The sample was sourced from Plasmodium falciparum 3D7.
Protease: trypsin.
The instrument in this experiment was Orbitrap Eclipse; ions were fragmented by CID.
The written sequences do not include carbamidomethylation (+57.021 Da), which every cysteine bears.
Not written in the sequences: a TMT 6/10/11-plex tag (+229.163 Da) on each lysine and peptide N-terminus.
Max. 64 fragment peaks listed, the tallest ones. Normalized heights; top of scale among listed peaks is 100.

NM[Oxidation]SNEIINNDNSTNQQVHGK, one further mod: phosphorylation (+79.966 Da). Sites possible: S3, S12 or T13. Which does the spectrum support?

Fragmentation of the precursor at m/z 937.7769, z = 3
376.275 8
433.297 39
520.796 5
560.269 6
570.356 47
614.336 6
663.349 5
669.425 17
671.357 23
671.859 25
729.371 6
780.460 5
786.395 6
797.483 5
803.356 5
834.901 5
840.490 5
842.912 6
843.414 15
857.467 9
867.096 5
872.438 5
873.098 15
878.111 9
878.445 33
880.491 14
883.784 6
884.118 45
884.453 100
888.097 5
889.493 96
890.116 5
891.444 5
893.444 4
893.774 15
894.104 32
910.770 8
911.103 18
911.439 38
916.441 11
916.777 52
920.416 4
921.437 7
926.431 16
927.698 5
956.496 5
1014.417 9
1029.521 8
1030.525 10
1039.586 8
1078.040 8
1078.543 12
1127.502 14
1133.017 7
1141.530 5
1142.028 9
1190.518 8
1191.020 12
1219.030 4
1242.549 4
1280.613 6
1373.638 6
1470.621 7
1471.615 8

It is S3, and not S12, that fits y10²⁺ at 671.357, b6 at 1014.417 and b7 at 1127.502. For y10²⁺ at 671.357, b6 at 1014.417 and b7 at 1127.502, S3 gives a match and placement on T13 gives none. The modified residue is S3: NM[Oxidation]S[Phospho]NEIINNDNSTNQQVHGK.

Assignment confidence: very high, 99%
Identified fragments: {"y1": 376.275, "y2": 433.297, "y3": 570.356, "y4": 669.425, "y5": 797.483, "y7": 1039.586, "y9²⁺": 614.336, "y10²⁺": 671.357, "y13²⁺": 842.912, "b6": 1014.417, "b7": 1127.502, "b10": 1470.621, "y5-NH3": 780.460, "b3-H3PO4": 560.269, "b5-H3PO4": 803.356, "b6-H3PO4": 916.441, "b7-H3PO4": 1029.521, "y10²⁺ 13C": 671.859, "b7-H3PO4 13C": 1030.525, "b10 13C": 1471.615}